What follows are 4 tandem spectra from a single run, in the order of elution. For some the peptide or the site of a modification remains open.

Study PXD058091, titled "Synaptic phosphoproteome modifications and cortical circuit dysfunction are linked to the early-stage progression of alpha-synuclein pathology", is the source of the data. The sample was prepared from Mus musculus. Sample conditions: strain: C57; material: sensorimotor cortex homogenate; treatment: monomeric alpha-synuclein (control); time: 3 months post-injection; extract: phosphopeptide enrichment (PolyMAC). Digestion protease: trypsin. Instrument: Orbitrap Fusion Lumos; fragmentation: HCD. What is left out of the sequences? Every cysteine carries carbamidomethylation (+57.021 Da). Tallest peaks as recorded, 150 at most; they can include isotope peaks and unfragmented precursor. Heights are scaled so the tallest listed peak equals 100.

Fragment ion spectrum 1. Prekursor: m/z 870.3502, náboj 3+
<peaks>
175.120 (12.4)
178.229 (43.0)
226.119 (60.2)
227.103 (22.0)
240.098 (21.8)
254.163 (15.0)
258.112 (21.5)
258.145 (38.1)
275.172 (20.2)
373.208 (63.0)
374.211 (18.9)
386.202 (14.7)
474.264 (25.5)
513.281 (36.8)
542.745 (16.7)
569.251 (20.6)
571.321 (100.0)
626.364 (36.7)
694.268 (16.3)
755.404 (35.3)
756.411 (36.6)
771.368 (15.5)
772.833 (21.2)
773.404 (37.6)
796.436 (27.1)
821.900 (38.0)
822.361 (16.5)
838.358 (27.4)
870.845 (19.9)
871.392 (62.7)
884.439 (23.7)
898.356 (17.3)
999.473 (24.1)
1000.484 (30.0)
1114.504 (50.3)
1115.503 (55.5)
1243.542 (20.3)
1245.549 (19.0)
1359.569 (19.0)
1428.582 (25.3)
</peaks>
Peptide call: RPSTAIEEDDEDS[Phospho]PSECHTPEK [favoured] / RPSTAIEEDDEDSPS[Phospho]ECHTPEK [outside chance] / RPSTAIEEDDEDSPSECHT[Phospho]PEK [outside chance]
From protein: Apoptosis-resistant E3 ubiquitin protein ligase 1 (Arel1, Q8CHG5)
Species: Mus musculus
Observed mass: 2608.029 Da
Marked peaks (top candidate):
- y3, 373.208
- y4, 474.264
- y9++, 542.745
- b2, 254.163
- b5, 513.281
- b6, 626.364
- b7, 755.404
- b8, 884.439
- b9, 999.473
- b10, 1114.504
- b11, 1243.542
- y2-H2O, 258.145
- y3 13C, 374.211
- b9 13C, 1000.484
- b10 13C, 1115.503

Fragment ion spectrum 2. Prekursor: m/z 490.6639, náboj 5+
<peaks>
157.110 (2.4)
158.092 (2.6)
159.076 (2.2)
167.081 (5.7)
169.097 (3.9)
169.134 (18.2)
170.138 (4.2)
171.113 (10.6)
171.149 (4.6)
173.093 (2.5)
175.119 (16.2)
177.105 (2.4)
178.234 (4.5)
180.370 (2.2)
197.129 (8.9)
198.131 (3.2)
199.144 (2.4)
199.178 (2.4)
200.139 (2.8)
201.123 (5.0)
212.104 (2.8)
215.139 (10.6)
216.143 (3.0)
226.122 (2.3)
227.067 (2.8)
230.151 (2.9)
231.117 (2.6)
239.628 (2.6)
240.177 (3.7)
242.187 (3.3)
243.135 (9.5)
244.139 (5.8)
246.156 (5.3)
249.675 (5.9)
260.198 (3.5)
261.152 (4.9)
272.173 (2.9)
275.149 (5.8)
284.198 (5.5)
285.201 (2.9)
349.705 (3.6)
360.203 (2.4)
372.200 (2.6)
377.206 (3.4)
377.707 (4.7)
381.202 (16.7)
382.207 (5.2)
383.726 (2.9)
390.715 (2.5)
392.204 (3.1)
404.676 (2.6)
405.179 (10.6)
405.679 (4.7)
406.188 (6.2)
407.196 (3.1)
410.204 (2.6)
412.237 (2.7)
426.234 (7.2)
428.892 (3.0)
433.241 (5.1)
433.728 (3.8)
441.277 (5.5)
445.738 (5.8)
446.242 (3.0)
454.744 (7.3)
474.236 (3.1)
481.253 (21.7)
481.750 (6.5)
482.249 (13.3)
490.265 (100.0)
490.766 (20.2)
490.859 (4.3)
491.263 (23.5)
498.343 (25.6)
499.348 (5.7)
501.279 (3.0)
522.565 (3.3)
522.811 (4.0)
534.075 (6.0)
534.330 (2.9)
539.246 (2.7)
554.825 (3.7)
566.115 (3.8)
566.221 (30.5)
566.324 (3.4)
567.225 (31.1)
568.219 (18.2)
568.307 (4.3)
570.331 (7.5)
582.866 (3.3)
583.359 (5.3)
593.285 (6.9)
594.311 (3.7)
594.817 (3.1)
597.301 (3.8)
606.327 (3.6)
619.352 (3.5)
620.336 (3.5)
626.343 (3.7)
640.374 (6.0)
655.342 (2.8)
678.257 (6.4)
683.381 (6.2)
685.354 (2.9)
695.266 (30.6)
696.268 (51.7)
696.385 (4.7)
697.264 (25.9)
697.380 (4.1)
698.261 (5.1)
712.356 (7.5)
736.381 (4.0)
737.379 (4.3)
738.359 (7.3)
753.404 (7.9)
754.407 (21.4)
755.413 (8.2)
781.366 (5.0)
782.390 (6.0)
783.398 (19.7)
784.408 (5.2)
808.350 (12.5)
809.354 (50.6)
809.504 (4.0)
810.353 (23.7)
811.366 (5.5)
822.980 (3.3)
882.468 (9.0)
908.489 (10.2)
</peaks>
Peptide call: RSHPASAS[Phospho]APRSPPAATTKPLLR [outside chance] / RSHPAS[Phospho]ASAPRSPPAATTKPLLR [outside chance] / RSHPASASAPRSPPAATT[Phospho]KPLLR [outside chance] / RSHPASASAPRS[Phospho]PPAATTKPLLR [outside chance]
Observed mass: 2448.283 Da
Marked peaks (top candidate):
- y1, 175.119
- y4, 498.343
- y4++, 249.675
- y10++, 534.330
- y11++, 582.866
- b3, 381.202
- b4++, 239.628
- b5++, 275.149
- y1-H2O, 157.110
- y1-NH3, 158.092
- y8-H2O++, 441.277
- y16-H3PO4++, 822.980
- b4-NH3++, 231.117
- b12-H3PO4++, 594.311
- b3 13C, 382.207
- y4 13C, 499.348
- b12-H3PO4++ 13C, 594.817
Probable co-eluting peptide: GLLECCAR (2+, m/z 489.73): b2 171.113, y2 246.156, b3 284.198, y3 406.188, y4 566.221, y5 695.266, y6 808.350

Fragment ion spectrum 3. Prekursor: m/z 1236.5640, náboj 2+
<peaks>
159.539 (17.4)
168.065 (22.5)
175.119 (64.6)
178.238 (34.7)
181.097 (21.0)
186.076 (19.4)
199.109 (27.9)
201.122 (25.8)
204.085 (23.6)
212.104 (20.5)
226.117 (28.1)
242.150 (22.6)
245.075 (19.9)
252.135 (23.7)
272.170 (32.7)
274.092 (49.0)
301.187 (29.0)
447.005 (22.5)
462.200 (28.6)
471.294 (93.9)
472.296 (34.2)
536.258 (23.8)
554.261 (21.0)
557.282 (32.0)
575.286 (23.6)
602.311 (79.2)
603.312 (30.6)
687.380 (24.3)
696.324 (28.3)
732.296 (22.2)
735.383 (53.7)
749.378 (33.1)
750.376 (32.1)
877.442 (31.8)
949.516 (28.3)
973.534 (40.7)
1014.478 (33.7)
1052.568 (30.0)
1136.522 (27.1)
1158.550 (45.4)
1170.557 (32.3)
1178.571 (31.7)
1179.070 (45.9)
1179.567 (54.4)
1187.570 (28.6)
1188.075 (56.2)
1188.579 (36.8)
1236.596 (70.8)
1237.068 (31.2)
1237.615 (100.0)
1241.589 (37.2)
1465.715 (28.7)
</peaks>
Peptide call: SICTLQITDTT[Phospho]GSHQFPAMQR [uncertain] / SICTLQIT[Phospho]DTTGSHQFPAMQR [outside chance] / SICTLQITDT[Phospho]TGSHQFPAMQR [outside chance] / SICTLQITDTTGS[Phospho]HQFPAMQR [outside chance]
From protein: GTP-binding protein Di-Ras2 (Diras2, Q5PR73)
Species: Mus musculus
Observed mass: 2471.113 Da
Marked peaks (top candidate):
- y1, 175.119
- y5, 602.311
- y6, 749.378
- y7, 877.442
- y8, 1014.478
- y10, 1158.550
- b2, 201.122
- b4, 462.200
- b5, 575.286
- y11-H3PO4, 1241.589
- b5-H2O, 557.282
- parent-H3PO4++, 1187.570
- y5 13C, 603.312
- y6 13C, 750.376
- parent-H3PO4++ 13C, 1188.075
- parent-H3PO4++ 13C2, 1188.579

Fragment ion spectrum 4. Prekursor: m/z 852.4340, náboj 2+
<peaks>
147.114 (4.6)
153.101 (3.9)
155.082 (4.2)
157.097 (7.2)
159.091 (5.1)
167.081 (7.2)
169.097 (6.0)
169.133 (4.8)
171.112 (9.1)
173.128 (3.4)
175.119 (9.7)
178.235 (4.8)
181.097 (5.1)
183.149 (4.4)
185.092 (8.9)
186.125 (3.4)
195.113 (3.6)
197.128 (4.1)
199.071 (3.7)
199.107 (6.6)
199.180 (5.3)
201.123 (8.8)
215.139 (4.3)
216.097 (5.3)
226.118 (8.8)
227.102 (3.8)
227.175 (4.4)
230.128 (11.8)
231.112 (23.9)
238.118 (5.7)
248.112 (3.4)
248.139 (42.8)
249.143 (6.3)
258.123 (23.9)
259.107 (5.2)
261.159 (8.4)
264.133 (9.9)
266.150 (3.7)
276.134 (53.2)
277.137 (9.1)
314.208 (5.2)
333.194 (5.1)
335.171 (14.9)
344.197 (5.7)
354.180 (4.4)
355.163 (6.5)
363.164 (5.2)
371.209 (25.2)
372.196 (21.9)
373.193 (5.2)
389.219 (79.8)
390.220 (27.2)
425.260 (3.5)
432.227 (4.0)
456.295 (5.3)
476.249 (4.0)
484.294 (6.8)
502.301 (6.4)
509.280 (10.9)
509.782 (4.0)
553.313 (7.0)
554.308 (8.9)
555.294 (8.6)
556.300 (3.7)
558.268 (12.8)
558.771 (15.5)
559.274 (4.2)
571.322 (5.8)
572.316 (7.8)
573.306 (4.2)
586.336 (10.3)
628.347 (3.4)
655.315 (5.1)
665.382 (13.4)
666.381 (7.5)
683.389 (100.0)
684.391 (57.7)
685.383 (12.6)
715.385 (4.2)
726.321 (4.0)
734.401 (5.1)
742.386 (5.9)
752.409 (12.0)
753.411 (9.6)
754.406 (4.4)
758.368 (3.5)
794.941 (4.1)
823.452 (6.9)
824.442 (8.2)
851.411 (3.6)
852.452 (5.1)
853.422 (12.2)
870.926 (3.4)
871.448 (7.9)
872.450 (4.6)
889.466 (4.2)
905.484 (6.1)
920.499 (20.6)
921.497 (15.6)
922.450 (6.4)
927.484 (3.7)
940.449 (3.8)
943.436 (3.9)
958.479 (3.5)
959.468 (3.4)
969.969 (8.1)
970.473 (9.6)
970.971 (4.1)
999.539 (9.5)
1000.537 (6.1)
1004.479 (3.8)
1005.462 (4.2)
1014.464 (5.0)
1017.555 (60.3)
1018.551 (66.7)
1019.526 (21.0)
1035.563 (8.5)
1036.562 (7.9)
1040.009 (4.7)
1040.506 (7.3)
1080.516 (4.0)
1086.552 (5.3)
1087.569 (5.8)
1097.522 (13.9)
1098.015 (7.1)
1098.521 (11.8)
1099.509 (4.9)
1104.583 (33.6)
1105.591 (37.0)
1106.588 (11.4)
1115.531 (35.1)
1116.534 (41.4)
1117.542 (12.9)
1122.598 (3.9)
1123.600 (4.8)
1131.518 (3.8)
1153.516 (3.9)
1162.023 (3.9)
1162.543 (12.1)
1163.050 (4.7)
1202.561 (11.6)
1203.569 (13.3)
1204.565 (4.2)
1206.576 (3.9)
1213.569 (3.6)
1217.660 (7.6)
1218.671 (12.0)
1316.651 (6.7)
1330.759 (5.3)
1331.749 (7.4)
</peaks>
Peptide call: QFLISPPAS[Phospho]PPVGWK [secure]
Modified residues: phosphorylation on S9
Theoretical neutral mass: 1702.8484 Da
Mass error: +3.0 ppm
Observed mass: 1702.853 Da
Marked peaks:
- y1, 147.114
- y2, 333.194
- y5, 586.336
- y6, 683.389
- y10, 1115.531
- y10++, 558.268
- y11, 1202.561
- b2, 276.134
- b3, 389.219
- b4, 502.301
- y7-H3PO4, 752.409
- y8-H3PO4, 823.452
- y9-H3PO4, 920.499
- y10-H3PO4, 1017.555
- y10-H2O, 1097.522
- y10-H3PO4++, 509.280
- y11-H3PO4, 1104.583
- y12-H3PO4, 1217.660
- y13-H3PO4, 1330.759
- b2-H2O, 258.123
- b2-NH3, 259.107
- b3-H2O, 371.209
- b3-NH3, 372.196
- b4-H2O, 484.294
- b5-H2O, 571.322
- b5-NH3, 572.316
- a2, 248.139
- int. VG, 157.097
- int. SP-H2O, 167.081
- int. PA, 169.097
- int. PV-CO, 169.133
- int. IS-CO, 173.128
- int. SP, 185.092
- int. PP, 195.113
- int. PV, 197.128
- int. LI-CO, 199.180
- int. IS, 201.123
- int. LI, 227.175
- int. FL, 261.159
- int. PPA, 266.150
- int. LIS, 314.208
- imm W, 159.091
- a2 13C, 249.143
- b2 13C, 277.137
- b3 13C, 390.220
- y10-H3PO4++ 13C, 509.782
- y10++ 13C, 558.771
- y10++ 13C2, 559.274
- y6 13C, 684.391
- y7-H3PO4 13C, 753.411
- y9-H3PO4 13C, 921.497
- y10-H3PO4 13C, 1018.551
- y10-H2O 13C, 1098.521
- y11-H3PO4 13C, 1105.591
- y11-H3PO4 13C2, 1106.588
- y10 13C, 1116.534
- y10 13C2, 1117.542
- y11 13C, 1203.569
- y11 13C2, 1204.565